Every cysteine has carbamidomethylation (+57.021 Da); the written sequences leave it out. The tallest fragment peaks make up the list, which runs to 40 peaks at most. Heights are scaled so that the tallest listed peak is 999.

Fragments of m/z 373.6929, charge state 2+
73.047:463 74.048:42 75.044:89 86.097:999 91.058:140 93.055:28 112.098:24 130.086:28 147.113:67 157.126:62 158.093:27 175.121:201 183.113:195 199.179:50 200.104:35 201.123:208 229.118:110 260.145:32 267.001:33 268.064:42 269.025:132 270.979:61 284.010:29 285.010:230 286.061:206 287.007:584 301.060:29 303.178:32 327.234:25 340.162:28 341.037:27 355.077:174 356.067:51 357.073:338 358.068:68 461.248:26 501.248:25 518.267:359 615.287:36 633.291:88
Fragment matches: 86.10 -> imm. L/I, 158.09 -> y(1)-NH3, 175.12 -> y(1), 201.12 -> a(2), 229.12 -> b(2), 303.18 -> y(2), 461.25 -> y(4), 501.25 -> y(5)-NH3, 518.27 -> y(5), 615.29 -> y(6)-H2O, 633.29 -> y(6)
Top hit: LDGSAQR
Assignment confidence: 0.99
Modified residues: none | Chemical formula: C29H51N11O12 | Intensity explained: 39% | Cleavages seen: 5 of 6 | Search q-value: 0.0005 | Taxon: Streptococcus pneumoniae

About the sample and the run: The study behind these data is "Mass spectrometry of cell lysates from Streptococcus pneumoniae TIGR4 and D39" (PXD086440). Organisms in this study: Streptococcus pneumoniae TIGR4 and Streptococcus pneumoniae D39. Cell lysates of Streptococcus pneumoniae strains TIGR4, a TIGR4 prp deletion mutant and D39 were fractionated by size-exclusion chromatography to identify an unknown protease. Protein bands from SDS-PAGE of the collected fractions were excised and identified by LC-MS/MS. The peptides come from proteins digested with trypsin. Note that the instrument was Q Exactive HF.